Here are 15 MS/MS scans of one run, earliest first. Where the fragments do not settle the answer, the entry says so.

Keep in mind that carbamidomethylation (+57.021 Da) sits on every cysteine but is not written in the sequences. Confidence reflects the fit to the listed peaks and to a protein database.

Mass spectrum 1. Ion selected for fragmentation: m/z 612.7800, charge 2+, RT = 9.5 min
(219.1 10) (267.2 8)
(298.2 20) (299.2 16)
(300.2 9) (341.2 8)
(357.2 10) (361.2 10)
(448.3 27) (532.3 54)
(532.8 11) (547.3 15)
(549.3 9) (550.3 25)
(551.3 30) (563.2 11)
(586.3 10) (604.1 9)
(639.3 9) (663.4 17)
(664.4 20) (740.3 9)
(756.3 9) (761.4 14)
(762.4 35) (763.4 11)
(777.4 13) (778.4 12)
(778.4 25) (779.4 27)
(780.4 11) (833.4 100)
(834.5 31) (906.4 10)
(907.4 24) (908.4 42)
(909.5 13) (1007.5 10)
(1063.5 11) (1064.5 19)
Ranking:
1) M[+15.9949]NGKEVSSGSGR (0.35)
Ions assigned: 550.3 -> y6+, 778.4 -> y8+, 762.4 -> b7+, 761.4 -> y8-NH3+, 906.4 -> y9+ or b9+, 604.1 -> precursor-H2O++, 763.4 -> b7+ 13C

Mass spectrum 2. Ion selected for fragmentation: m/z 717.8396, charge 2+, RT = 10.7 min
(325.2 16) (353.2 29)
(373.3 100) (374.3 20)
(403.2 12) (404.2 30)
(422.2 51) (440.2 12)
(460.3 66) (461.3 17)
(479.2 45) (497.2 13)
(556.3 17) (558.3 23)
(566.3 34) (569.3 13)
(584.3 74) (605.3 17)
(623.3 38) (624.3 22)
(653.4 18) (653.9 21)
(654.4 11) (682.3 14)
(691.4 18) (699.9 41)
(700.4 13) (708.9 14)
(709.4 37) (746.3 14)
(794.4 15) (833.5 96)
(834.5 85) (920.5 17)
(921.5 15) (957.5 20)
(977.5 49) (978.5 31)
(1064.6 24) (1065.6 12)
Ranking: none found

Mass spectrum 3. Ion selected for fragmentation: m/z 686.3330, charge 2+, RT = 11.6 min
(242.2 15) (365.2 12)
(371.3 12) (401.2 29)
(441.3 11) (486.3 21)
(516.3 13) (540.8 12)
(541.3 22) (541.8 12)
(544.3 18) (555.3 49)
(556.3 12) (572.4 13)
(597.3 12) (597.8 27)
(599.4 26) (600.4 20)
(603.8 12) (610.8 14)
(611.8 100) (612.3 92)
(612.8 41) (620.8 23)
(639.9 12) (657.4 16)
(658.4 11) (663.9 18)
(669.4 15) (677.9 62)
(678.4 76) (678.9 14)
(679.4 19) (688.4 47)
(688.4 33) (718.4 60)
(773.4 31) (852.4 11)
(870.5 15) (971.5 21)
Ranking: unassigned

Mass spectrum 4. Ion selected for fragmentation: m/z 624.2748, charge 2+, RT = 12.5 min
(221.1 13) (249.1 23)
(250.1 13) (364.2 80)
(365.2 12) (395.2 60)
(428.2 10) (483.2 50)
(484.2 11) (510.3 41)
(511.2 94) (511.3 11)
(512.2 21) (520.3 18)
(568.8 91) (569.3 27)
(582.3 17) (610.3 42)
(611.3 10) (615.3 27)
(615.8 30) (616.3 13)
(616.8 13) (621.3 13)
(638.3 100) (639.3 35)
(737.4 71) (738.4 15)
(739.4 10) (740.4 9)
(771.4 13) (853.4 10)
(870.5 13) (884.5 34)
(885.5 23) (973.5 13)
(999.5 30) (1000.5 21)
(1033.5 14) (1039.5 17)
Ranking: unassigned

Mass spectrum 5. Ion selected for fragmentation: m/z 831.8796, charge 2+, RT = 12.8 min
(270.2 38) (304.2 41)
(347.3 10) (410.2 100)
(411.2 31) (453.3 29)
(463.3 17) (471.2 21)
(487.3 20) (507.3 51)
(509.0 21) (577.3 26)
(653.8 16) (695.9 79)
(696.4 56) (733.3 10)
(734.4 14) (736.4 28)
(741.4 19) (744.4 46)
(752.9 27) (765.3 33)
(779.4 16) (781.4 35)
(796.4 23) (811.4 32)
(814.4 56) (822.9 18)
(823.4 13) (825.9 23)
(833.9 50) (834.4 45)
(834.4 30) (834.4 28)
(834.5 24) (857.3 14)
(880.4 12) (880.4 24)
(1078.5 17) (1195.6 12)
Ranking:
1) ASNHPYLFDNAEER (0.95)
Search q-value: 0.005 | Organism: Saccharomyces cerevisiae
Ions assigned: 304.2 -> y2+, 733.3 -> y6+, 880.4 -> y7+, 695.9 -> y11++, 752.9 -> y12++, 796.4 -> y13++, 410.2 -> b4+, 507.3 -> b5+, 487.3 -> y4-NH3+, 822.9 -> precursor-H2O++, 411.2 -> b4+ 13C

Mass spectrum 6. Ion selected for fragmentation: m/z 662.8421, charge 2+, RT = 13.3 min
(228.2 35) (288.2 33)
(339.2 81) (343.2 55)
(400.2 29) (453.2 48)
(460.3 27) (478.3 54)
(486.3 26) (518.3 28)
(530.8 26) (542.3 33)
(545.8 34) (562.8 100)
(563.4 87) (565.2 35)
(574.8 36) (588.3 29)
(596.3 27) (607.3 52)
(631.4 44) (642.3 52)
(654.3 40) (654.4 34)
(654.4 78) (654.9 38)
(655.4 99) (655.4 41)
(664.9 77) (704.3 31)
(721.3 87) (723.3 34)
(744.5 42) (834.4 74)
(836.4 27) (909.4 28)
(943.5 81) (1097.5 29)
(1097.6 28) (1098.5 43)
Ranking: none found

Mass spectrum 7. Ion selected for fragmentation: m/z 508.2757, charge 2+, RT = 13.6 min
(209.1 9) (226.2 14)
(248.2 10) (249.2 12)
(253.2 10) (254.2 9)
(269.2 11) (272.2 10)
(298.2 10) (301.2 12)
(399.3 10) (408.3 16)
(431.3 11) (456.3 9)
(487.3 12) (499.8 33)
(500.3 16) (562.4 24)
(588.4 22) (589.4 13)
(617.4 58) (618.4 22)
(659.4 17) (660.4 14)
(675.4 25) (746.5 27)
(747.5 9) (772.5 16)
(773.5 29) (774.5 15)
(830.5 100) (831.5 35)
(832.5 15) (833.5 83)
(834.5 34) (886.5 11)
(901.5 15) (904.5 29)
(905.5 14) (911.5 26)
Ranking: no peptide assigned

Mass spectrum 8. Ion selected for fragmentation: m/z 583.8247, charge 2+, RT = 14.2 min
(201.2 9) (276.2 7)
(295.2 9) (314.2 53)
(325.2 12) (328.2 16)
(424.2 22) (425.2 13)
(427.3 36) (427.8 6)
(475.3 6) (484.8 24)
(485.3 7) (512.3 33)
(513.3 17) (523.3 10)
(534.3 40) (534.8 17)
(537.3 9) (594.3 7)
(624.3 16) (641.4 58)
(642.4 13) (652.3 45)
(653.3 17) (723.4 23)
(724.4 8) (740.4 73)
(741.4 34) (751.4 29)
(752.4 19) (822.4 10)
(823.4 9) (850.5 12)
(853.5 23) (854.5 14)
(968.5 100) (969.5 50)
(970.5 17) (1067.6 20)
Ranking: unidentified

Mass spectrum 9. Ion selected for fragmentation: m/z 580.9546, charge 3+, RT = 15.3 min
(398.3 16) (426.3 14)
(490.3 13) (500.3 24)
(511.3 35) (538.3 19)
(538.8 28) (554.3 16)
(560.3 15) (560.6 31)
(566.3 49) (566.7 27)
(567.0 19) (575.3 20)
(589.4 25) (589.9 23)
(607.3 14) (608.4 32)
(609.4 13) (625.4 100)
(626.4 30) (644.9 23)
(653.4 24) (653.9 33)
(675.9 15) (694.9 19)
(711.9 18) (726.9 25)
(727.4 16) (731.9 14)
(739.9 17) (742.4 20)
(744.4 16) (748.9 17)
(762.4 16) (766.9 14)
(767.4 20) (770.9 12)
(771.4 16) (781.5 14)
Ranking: unassigned

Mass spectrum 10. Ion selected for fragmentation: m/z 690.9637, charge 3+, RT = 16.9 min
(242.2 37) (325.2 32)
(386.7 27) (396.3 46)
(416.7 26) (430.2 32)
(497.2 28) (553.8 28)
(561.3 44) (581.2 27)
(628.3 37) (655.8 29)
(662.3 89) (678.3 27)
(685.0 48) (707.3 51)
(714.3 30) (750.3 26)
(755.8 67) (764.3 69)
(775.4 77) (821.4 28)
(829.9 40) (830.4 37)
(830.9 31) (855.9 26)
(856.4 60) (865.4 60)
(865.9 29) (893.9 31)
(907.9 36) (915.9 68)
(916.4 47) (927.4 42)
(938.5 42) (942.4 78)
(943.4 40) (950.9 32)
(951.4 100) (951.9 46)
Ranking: not identified

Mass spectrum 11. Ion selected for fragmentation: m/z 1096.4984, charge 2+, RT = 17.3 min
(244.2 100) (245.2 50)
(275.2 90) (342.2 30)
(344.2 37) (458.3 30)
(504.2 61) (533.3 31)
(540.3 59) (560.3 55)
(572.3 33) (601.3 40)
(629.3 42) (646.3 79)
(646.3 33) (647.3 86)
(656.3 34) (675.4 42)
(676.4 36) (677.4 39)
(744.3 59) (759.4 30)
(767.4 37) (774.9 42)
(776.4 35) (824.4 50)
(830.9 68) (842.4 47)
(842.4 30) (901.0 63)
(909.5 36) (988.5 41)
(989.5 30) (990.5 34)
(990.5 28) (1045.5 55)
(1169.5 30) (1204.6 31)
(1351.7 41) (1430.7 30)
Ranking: not identified

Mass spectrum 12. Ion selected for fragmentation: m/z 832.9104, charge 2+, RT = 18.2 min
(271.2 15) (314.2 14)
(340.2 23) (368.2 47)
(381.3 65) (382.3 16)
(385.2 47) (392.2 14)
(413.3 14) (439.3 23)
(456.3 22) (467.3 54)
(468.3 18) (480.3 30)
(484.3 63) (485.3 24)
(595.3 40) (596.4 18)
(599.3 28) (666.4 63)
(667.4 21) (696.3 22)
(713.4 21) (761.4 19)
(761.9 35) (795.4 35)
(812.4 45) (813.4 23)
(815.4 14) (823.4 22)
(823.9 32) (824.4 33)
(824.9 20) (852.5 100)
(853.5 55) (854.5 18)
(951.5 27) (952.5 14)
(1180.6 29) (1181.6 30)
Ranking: none found

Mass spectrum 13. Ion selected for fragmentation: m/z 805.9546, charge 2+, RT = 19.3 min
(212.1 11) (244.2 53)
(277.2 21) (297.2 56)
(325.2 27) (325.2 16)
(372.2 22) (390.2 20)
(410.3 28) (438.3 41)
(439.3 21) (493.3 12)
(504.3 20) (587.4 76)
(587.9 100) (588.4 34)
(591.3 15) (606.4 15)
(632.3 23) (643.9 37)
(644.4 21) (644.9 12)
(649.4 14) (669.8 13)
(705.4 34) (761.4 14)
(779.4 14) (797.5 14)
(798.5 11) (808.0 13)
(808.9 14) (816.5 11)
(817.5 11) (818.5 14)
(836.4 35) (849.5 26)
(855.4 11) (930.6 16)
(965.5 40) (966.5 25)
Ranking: none found

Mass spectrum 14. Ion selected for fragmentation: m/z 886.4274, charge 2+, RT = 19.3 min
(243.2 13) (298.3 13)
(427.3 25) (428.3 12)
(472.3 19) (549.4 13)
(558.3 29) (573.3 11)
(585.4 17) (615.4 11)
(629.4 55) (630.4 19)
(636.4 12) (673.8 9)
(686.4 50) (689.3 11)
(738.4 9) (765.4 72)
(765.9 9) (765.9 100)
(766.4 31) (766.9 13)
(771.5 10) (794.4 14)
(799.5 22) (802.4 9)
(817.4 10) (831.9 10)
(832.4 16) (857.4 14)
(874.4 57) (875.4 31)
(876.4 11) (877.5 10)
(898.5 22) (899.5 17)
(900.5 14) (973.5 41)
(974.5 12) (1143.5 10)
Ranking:
1) ALLEMAGLVGQHQGGGSM[+15.9949] (0.99)
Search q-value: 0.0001 | Organism: Saccharomyces cerevisiae
Ions assigned: 689.3 -> y7+, 817.4 -> y8+, 874.4 -> y9+, 973.5 -> y10+, 1143.5 -> y12+, 794.4 -> y16++, 298.3 -> b3+, 427.3 -> b4+, 558.3 -> b5+, 629.4 -> b6+, 686.4 -> b7+, 799.5 -> b8+, 898.5 -> b9+, 857.4 -> y9-NH3+, 771.5 -> a8+, 630.4 -> b6+ 13C, 875.4 -> y9+ 13C, 974.5 -> y10+ 13C

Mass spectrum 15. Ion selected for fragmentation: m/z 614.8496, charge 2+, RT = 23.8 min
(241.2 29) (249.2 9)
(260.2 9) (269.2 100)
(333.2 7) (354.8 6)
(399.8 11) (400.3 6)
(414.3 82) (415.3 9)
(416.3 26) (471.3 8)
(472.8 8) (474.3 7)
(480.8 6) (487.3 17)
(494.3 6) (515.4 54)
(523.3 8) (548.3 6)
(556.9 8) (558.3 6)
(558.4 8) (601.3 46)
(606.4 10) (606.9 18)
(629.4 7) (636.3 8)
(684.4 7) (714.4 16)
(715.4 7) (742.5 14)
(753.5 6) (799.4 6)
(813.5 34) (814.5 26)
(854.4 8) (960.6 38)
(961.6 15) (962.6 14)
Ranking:
1) QEREKALNLK (0.30)
Ions assigned: 260.2 -> y2+, 487.3 -> y4+, 558.4 -> y5+, 414.3 -> b3+, 742.5 -> b6+, 241.2 -> b2-NH3+, 515.4 -> a4+, 714.4 -> a6+, 415.3 -> b3+ 13C

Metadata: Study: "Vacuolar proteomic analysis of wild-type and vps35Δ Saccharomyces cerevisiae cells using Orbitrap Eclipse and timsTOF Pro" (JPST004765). In terms of species, the sample is from Saccharomyces cerevisiae. Label-free proteomics of vacuoles isolated from wild-type and vps35Δ (retromer-deficient) Saccharomyces cerevisiae BY4741 cells harvested at stationary phase. The aim is to identify retromer cargoes that accumulate on vacuoles when retromer fails and that promote vacuolar membrane curvature linked to lipid droplet degradation. Sample details: strain: BY4741; material: isolated vacuoles; genotype: vps35 deletion; time: stationary phase. enzyme=trypsin. The fragment scans are low resolution (about ±0.5 m/z).